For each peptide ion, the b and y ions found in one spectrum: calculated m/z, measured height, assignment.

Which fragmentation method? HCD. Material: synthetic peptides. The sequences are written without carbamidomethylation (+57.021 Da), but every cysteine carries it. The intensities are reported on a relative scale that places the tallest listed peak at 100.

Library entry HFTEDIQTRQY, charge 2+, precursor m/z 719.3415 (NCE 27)
182.081 / 1 (y1)
285.135 / 100 (b2)
310.140 / 2 (y2)
386.182 / 7 (b3)
466.241 / 4 (y3)
515.225 / 4 (b4)
564.775 / 5 (b9^2+)
567.289 / 8 (y4)
577.278 / 1 (y9^2+)
628.805 / 11 (b10^2+)
630.252 / 12 (b5)
650.812 / 2 (y10^2+)
695.347 / 13 (y5)
743.336 / 5 (b6)
808.431 / 22 (y6)
871.394 / 4 (b7)
923.458 / 14 (y7)
972.442 / 2 (b8)
1052.501 / 16 (y8)
1128.543 / 1 (b9)
1153.548 / 93 (y9)
1256.602 / 1 (b10)
1300.617 / 41 (y10)

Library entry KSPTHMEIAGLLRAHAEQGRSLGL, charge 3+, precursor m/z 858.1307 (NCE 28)
157.097 / 2 (b3^2+)
216.134 / 5 (b2)
414.235 / 8 (b4)
551.294 / 4 (b5)
647.852 / 2 (y12^2+)
682.334 / 4 (b6)
704.394 / 2 (y13^2+)
730.421 / 4 (y7)
789.447 / 9 (y15^2+)
824.966 / 14 (y16^2+)
859.463 / 100 (y8)
881.508 / 12 (y17^2+)
930.500 / 4 (y9)
946.029 / 22 (y18^2+)
995.498 / 3 (b9)
1011.549 / 24 (y19^2+)
1080.079 / 9 (y20^2+)
1179.129 / 11 (y22^2+)

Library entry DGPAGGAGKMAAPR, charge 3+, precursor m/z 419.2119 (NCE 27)
173.056 / 7 (b2)
175.119 / 4 (y1)
270.108 / 10 (b3)
272.172 / 7 (y2)
273.147 / 4 (y5^2+)
337.194 / 3 (y6^2+)
341.146 / 2 (b4)
343.209 / 12 (y3)
365.705 / 6 (y7^2+)
401.224 / 6 (y8^2+)
414.246 / 35 (y4)
429.734 / 17 (y9^2+)
458.245 / 100 (y10^2+)
493.764 / 93 (y11^2+)
541.258 / 1 (b13^2+)
542.290 / 40 (y12^2+)
545.286 / 38 (y5)
570.801 / 4 (y13^2+)
673.381 / 3 (y6)
711.342 / 1 (b9)
730.403 / 7 (y7)
801.440 / 1 (y8)
858.461 / 1 (y9)
915.483 / 3 (y10)
986.520 / 1 (y11)

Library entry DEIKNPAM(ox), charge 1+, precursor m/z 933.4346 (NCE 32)
166.053 / 14 (y1)
237.090 / 16 (y2)
245.077 / 42 (b2)
334.143 / 73 (y3)
358.161 / 22 (b3)
448.186 / 31 (y4)
486.256 / 7 (b4)
576.281 / 14 (y5)
600.299 / 100 (b5)
689.365 / 7 (y6)

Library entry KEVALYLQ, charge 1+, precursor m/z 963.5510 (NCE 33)
147.076 / 26 (y1)
258.145 / 36 (b2)
260.160 / 34 (y2)
357.213 / 36 (b3)
423.224 / 10 (y3)
428.250 / 47 (b4)
536.308 / 4 (y4)
541.334 / 100 (b5)
607.345 / 3 (y5)
704.398 / 92 (b6)
817.482 / 55 (b7)

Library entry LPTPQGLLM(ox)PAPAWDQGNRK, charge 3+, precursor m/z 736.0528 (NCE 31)
147.113 / 16 (y1)
211.144 / 22 (b2)
312.192 / 12 (b3)
536.270 / 30 (y9^2+)
602.337 / 14 (y5)
620.315 / 14 (y11^2+)
707.409 / 13 (b7)
717.364 / 11 (y6)
820.493 / 30 (b8)
947.983 / 13 (y17^2+)
967.528 / 44 (b9)
974.480 / 9 (y8)
998.507 / 8 (y18^2+)
1071.533 / 100 (y9)
1135.618 / 8 (b11)
1239.623 / 18 (y11)

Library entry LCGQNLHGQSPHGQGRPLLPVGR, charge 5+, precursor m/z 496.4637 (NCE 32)
175.119 / 8 (y1)
214.634 / 4 (y4^2+)
232.140 / 2 (y2)
274.122 / 14 (b2)
331.209 / 1 (y3)
376.245 / 1 (y7^2+)
428.262 / 17 (y4)
429.586 / 12 (y12^3+)
459.202 / 1 (b4)
461.937 / 15 (y13^3+)
482.806 / 4 (y9^2+)
490.948 / 6 (y14^3+)
504.738 / 1 (b9^2+)
546.835 / 6 (y10^2+)
552.641 / 34 (y16^3+)
573.245 / 8 (b5)
575.346 / 69 (y11^2+)
598.327 / 100 (y17^3+)
636.022 / 12 (y18^3+)
643.876 / 23 (y12^2+)
646.655 / 1 (b18^3+)
674.036 / 21 (y19^3+)
686.329 / 1 (b6)
692.402 / 32 (y13^2+)
716.723 / 3 (y20^3+)
735.730 / 9 (y21^3+)
735.918 / 22 (y14^2+)
751.482 / 11 (y7)
799.947 / 8 (y15^2+)
828.458 / 33 (y16^2+)
864.411 / 1 (b16^2+)
896.987 / 5 (y17^2+)

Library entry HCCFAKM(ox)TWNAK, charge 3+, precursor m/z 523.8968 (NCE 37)
147.113 / 100 (y1)
218.150 / 61 (y2)
298.097 / 64 (b2)
332.193 / 38 (y3)
458.127 / 50 (b3)
518.272 / 40 (y4)
605.196 / 48 (b4)
619.320 / 37 (y5)
676.233 / 63 (b5)
716.812 / 5 (y11^2+)
766.355 / 16 (y6)
804.328 / 17 (b6)
894.450 / 5 (y7)

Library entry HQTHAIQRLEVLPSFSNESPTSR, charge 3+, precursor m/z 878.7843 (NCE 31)
175.119 / 4 (y1)
266.125 / 53 (b2)
367.172 / 12 (b3)
460.251 / 7 (y4)
486.760 / 3 (b8^2+)
504.231 / 4 (b4)
543.302 / 3 (b9^2+)
547.283 / 21 (y5)
575.268 / 4 (b5)
604.781 / 23 (y11^2+)
607.823 / 31 (b10^2+)
657.357 / 42 (b11^2+)
661.323 / 9 (y12^2+)
676.326 / 4 (y6)
688.353 / 4 (b6)
713.899 / 49 (b12^2+)
762.426 / 2 (b13^2+)
790.369 / 7 (y7)
805.942 / 4 (b14^2+)
816.411 / 2 (b7)
877.401 / 15 (y8)
909.971 / 3 (y16^2+)
922.992 / 1 (b16^2+)
974.000 / 7 (y17^2+)
980.013 / 3 (b17^2+)
1024.469 / 10 (y9)
1030.542 / 14 (y18^2+)
1044.535 / 4 (b18^2+)
1066.061 / 23 (y19^2+)
1088.051 / 3 (b19^2+)
1111.501 / 10 (y10)
1134.590 / 35 (y20^2+)
1185.114 / 100 (y21^2+)
1208.554 / 77 (y11)
1214.639 / 3 (b10)
1249.143 / 22 (y22^2+)
1313.707 / 5 (b11)
1321.638 / 11 (y12)
1420.707 / 5 (y13)
1426.791 / 10 (b12)

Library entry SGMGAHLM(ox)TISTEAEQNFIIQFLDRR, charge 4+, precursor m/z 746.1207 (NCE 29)
145.061 / 8 (b2)
166.114 / 3 (y2^2+)
175.119 / 11 (y1)
276.101 / 4 (b3)
331.220 / 16 (y2)
401.173 / 4 (b8^2+)
451.697 / 10 (b9^2+)
508.239 / 9 (b10^2+)
530.817 / 3 (y8^2+)
551.755 / 8 (b11^2+)
604.351 / 5 (y9^2+)
654.303 / 5 (b7)
661.372 / 11 (y10^2+)
725.402 / 25 (y11^2+)
789.923 / 31 (y12^2+)
825.442 / 59 (y13^2+)
889.963 / 32 (y14^2+)
902.386 / 25 (b9)
902.794 / 10 (y23^3+)
940.487 / 41 (y15^2+)
946.474 / 11 (y24^3+)
965.481 / 5 (y25^3+)
984.003 / 100 (y16^2+)
1015.470 / 13 (b10)
1040.545 / 7 (y17^2+)
1102.502 / 6 (b11)

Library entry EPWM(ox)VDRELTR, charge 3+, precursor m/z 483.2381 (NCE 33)
175.119 / 23 (y1)
227.103 / 3 (b2)
276.167 / 7 (y2)
337.701 / 47 (y5^2+)
389.251 / 9 (y3)
395.214 / 47 (y6^2+)
444.749 / 100 (y7^2+)
518.266 / 94 (y8^2+)
611.306 / 73 (y9^2+)
659.832 / 6 (y10^2+)
674.394 / 1 (y5)

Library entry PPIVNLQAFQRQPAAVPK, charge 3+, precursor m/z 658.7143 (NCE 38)
147.113 / 26 (y1)
195.113 / 6 (b2)
244.166 / 100 (y2)
308.197 / 14 (b3)
343.234 / 3 (y3)
407.265 / 11 (b4)
414.271 / 1 (y4)
521.308 / 9 (b5)
582.361 / 1 (y6)
606.846 / 1 (y11^2+)
632.862 / 8 (b11^2+)
634.392 / 6 (b6)
670.875 / 1 (y12^2+)
696.891 / 22 (b12^2+)
727.417 / 1 (y13^2+)
745.417 / 6 (b13^2+)
762.451 / 3 (b7)
780.936 / 26 (b14^2+)
784.439 / 1 (y14^2+)
816.454 / 26 (b15^2+)
833.488 / 3 (b8)
833.973 / 2 (y15^2+)
865.989 / 4 (b16^2+)
890.515 / 1 (y16^2+)
939.041 / 1 (y17^2+)
980.556 / 1 (b9)
994.579 / 1 (y9)
1108.615 / 1 (b10)
1141.648 / 1 (y10)
1212.685 / 2 (y11)
1264.716 / 1 (b11)
1340.743 / 1 (y12)
1392.775 / 1 (b12)
1567.870 / 1 (y14)
1631.902 / 1 (b15)

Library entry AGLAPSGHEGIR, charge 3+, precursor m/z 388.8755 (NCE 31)
129.066 / 8 (b2)
175.119 / 11 (y1)
242.150 / 23 (b3)
288.203 / 1 (y2)
306.167 / 16 (y5^2+)
313.187 / 2 (b4)
334.677 / 14 (y6^2+)
345.224 / 20 (y3)
378.193 / 31 (y7^2+)
426.720 / 100 (y8^2+)
462.238 / 19 (y9^2+)
474.267 / 22 (y4)
611.326 / 11 (y5)
668.347 / 34 (y6)
755.379 / 80 (y7)
852.432 / 33 (y8)
923.469 / 3 (y9)

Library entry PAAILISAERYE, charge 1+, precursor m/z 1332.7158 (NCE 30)
240.134 / 38 (b3)
353.218 / 69 (b4)
466.302 / 100 (b5)
467.225 / 81 (y3)
579.386 / 40 (b6)
666.419 / 21 (b7)
667.305 / 10 (y5)
754.337 / 13 (y6)
866.498 / 15 (b9)
867.421 / 9 (y7)
980.505 / 10 (y8)
1022.599 / 69 (b10)
1185.663 / 42 (b11)